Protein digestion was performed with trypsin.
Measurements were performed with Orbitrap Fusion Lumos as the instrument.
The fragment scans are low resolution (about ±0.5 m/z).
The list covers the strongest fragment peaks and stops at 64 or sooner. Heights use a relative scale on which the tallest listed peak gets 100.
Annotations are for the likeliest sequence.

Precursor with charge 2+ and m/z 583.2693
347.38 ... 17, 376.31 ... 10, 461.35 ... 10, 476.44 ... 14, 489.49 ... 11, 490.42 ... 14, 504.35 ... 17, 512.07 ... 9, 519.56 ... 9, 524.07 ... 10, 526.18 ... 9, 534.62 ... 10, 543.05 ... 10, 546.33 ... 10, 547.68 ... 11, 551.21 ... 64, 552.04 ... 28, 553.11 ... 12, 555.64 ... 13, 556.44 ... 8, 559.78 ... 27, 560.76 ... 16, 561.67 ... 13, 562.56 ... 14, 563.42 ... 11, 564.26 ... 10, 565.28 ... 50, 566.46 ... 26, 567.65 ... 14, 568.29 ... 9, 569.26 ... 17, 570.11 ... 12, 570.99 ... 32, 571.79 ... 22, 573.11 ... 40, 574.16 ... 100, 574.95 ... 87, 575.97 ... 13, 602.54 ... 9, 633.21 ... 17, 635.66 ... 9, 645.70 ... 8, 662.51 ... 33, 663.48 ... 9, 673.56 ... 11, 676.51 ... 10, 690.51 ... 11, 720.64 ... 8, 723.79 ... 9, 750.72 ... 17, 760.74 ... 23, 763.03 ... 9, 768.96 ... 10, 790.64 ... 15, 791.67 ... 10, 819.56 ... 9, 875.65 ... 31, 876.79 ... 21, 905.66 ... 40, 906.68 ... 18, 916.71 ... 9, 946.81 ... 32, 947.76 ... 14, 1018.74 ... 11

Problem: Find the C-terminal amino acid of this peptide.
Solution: That is arginine (R).

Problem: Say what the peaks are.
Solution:
ion	m/z
y3	347.38
b3	376.31
y4	476.44
b4	504.35
parent-18^2	574.16
y5	662.51
y5 isotope	663.48
b5	690.51
y6	790.64
b6	819.56
y7	905.66
y7 isotope	906.68
y8	1018.74

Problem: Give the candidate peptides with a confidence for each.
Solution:
1. M(+15.99)LDQWEATR: 0.99

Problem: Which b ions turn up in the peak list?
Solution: b3, b4, b5 and b6.

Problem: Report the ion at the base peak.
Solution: m/z: 574.16 | Ion: parent-18^2 | Description: the whole peptide after loss of water

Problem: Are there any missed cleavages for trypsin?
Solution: Zero missed sites.

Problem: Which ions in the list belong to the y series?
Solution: y3, y4, y5, y6, y7 and y8.